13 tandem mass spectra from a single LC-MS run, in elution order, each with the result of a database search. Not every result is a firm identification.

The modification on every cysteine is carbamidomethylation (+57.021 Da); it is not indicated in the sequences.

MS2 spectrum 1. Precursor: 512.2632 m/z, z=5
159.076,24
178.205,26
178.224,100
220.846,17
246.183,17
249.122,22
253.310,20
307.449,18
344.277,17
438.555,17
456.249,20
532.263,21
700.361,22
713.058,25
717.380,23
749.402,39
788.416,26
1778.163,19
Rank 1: SAAAVK[+114.0429]NEKEQKNQEADVQEVK (confidence 0.20) / SAAAVKNEK[+114.0429]EQKNQEADVQEVK (confidence 0.20) / SAAAVKNEKEQK[+114.0429]NQEADVQEVK (confidence 0.20)
Too few site-determining ions to place the modification firmly.
Interpreted peaks for the first candidate: y2 (246.183), y6 (717.380), y7 (788.416), b2 (159.076), y6-NH3 (700.361), internal VQEV (456.249)

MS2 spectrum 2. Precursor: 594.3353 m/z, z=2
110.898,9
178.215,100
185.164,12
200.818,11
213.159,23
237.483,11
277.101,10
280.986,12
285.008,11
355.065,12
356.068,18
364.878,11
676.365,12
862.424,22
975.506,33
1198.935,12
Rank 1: VLLGETGK[+114.0429]EK (confidence 0.80) / VLLGETGKEK[+114.0429] (confidence 0.10)
Too few site-determining ions to place the modification firmly.
Interpreted peaks for the first candidate: y5 (676.365), y7 (862.424), y8 (975.506), b2 (213.159), a2 (185.164)

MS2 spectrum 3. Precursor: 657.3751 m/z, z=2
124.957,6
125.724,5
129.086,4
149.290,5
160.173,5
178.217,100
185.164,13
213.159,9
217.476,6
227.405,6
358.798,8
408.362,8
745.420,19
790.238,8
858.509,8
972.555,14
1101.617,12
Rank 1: VLENIELNK[+114.0429]K (confidence 0.80) / VLENIELNKK[+114.0429] (confidence 0.10)
Too few site-determining ions to place the modification firmly.
Interpreted peaks for the first candidate: y5 (745.420), y6 (858.509), y7 (972.555), b2 (213.159), a2 (185.164)

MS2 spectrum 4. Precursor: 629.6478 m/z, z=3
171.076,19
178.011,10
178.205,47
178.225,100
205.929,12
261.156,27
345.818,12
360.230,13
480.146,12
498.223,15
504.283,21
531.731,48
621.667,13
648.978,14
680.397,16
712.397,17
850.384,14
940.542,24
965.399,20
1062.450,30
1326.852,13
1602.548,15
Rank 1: LK[+114.0429]EVAGLPDDCAVTER (confidence 0.90)
Mods: a diglycine remnant of ubiquitin on K2; Calculated mass: 1885.9204 Da; Mass error: +0.6 ppm; Matched intensity: 29%; Order not fixed by the main ion series: L1-G6, D10-A12, V13-R16
Interpreted peaks: y4 (504.283), y7 (850.384), y8 (965.399), y9 (1062.450), y9++ (531.731), b6 (712.397)

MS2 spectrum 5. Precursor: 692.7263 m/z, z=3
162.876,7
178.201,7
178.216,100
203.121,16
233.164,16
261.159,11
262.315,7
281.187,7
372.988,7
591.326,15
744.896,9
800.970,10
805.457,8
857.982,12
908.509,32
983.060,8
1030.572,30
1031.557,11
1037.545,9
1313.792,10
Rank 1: IFTNTK[+114.0429]VKPQFQEILR (confidence 0.60) / IFTNTKVK[+114.0429]PQFQEILR (confidence 0.30)
Too few site-determining ions to place the modification firmly.
Interpreted peaks for the first candidate: y6 (805.457), y8 (1030.572), y12++ (800.970), y13++ (857.982), y14++ (908.509), b2 (261.159), a2 (233.164)

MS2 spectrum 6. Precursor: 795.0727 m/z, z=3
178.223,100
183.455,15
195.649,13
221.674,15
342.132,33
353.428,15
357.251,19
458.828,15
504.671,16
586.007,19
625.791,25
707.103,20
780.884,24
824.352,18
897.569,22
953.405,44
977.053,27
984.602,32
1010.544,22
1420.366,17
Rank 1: HIMSEPEEITTMSGQK[+114.0429]LPLK (confidence 0.90)
Mods: a diglycine remnant of ubiquitin on K16; Calculated mass: 2382.1923 Da; Mass error: +1.7 ppm; Matched intensity: 31%; Order not fixed by the main ion series: H1-E7, I9-M12, G14-L17, P18-K20
Interpreted peaks: y3 (357.251), y7 (897.569), y8 (984.602), b7 (824.352), b8 (953.405), b11-H2O++ (625.791)

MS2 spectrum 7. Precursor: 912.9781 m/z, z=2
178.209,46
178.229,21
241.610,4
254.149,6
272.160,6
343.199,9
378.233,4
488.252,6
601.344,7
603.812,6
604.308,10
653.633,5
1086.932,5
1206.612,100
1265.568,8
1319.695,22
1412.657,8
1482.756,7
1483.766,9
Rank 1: GTLAYLPEEYIK[+114.0429]TGR (confidence 0.90)
Mods: a diglycine remnant of ubiquitin on K12; Calculated mass: 1823.9418 Da; Mass error: -0.1 ppm; Matched intensity: 61%; Order not fixed by the main ion series: G1-L3, P7-R15
Interpreted peaks: y9 (1206.612), y9++ (603.812), y10 (1319.695), y11 (1482.756), b3 (272.160), b4 (343.199), b3-H2O (254.149), b5-H2O (488.252), b6-H2O (601.344), y11 M+1 (1483.766)

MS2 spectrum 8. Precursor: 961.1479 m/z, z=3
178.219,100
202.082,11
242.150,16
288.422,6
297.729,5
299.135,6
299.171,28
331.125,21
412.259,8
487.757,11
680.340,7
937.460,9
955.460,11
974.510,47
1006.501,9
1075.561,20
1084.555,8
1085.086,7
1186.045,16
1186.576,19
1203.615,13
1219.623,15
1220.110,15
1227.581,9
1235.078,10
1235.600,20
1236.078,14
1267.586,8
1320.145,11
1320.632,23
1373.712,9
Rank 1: SNELGDVGVHCVLQGLQTPSCK[+114.0429]IQK (confidence 0.90)
Mods: a diglycine remnant of ubiquitin on K22; Calculated mass: 2880.4222 Da; Mass error: -0.1 ppm; Matched intensity: 42%; Order not fixed by the main ion series: S1-N2, G5-V12, L13-Q14, G15-L16, P19-K25
Interpreted peaks: y7 (974.510), y7++ (487.757), y8 (1075.561), y9 (1203.615), y11 (1373.712), y21++ (1219.623), b2 (202.082), b3 (331.125), b12 (1267.586), y9-NH3 (1186.576), precursor-NH3+++ (955.460), internal LQG (299.171)

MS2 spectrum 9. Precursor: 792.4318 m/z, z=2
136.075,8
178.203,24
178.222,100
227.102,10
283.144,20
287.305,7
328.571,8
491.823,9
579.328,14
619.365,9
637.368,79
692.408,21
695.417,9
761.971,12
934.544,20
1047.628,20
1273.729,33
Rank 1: FYPELK[+114.0429]LAYAVR (confidence 0.90)
Mods: a diglycine remnant of ubiquitin on K6; Calculated mass: 1582.8508 Da; Mass error: -1.1 ppm; Matched intensity: 56%; Order not fixed by the main ion series: F1-Y2, P3-E4, A8-R12
Interpreted peaks: y5 (579.328), y6 (692.408), y7 (934.544), y8 (1047.628), y10 (1273.729), y10++ (637.368), a2 (283.144), internal PE (227.102), imm Y (136.075)

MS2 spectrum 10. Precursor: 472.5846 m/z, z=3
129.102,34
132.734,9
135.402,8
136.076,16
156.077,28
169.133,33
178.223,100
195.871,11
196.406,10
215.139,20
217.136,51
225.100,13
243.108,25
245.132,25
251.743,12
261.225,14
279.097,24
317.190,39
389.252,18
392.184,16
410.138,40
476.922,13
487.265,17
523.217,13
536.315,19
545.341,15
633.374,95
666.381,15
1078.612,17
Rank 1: IMYDIFPFK[+114.0429]K (confidence 0.95)
Mods: a diglycine remnant of ubiquitin on K9; Calculated mass: 1414.7319 Da; Mass error: +0.1 ppm; Matched intensity: 51%; Order not fixed by the main ion series: I1-M2, Y3-D4, I5-F6, K9-K10
Interpreted peaks: y2 (389.252), y3 (536.315), y4 (633.374), y4++ (317.190), b2 (245.132), b4 (523.217), y1-H2O (129.102), a2 (217.136), internal YDI (392.184), internal MYD (410.138), internal PFK[+114.0429] (487.265), imm Y (136.076)

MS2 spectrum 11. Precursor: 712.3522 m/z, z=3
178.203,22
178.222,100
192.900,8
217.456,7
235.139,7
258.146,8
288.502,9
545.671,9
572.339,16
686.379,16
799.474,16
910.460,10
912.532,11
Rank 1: DSLDQFDCK[+114.0429]LLNPSLQK (confidence 0.90)
Mods: a diglycine remnant of ubiquitin on K9; Calculated mass: 2134.0365 Da; Mass error: -0.8 ppm; Matched intensity: 27%; Order not fixed by the main ion series: D1-L3, D4-L10, P13-K17
Interpreted peaks: y5 (572.339), y6 (686.379), y7 (799.474), y14++ (910.460), y2-NH3 (258.146)

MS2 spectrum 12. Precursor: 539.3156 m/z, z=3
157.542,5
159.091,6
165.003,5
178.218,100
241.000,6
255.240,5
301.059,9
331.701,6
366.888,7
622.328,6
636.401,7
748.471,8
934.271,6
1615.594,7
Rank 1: ETNQLKRMK[+114.0429]IIK (confidence 0.35) / ETNQLK[+114.0429]RMKIIK (confidence 0.25)
Too few site-determining ions to place the modification firmly.
Interpreted peaks for the first candidate: y9++ (636.401), b9++ (622.328)

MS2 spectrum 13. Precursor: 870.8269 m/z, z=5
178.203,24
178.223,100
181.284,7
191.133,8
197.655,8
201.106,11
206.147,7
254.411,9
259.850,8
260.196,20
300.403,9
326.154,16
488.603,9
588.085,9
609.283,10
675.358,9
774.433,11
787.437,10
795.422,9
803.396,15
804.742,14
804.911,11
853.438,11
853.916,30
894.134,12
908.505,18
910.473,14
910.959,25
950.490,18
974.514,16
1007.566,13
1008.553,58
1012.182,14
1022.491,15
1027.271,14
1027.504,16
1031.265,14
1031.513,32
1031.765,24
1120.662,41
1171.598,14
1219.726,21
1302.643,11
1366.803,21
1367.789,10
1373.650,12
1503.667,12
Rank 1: MPPPQAFTCNTADAPSKDIFVK[+114.0429]LTTMAMYPHVTQADLK (confidence 0.55) / MPPPQAFTCNTADAPSK[+114.0429]DIFVKLTTMAMYPHVTQADLK (confidence 0.35)
Too few site-determining ions to place the modification firmly.
Interpreted peaks for the first candidate: y2 (260.196), y6 (675.358), y7 (774.433), y9 (1008.553), y10 (1171.598), y11 (1302.643), y14++ (803.396), y15++ (853.916), y16++ (910.473), y17++ (1031.513), y26+++ (1012.182), b3 (326.154), a2 (201.106)
Looks chimeric with: GMGGAFVLVLYDEIKK/2 at m/z 870.47, with y6 (795.422), y7 (908.505), y9 (1120.662), y10 (1219.726), y11 (1366.803)

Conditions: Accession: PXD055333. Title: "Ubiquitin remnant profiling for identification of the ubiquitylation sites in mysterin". Derived from Homo sapiens. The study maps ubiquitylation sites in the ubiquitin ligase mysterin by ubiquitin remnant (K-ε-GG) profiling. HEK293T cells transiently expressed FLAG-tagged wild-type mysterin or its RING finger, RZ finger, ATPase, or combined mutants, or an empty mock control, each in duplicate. Conditions of this sample: strain: HEK293T; material: cells; genotype: mysterin RING finger and RZ finger mutant (H4014N/H4509A) overexpression; extract: K-ε-GG ubiquitin remnant peptide enrichment. The protease here was trypsin. Spectra from Orbitrap Fusion Lumos, fragmentation method HCD.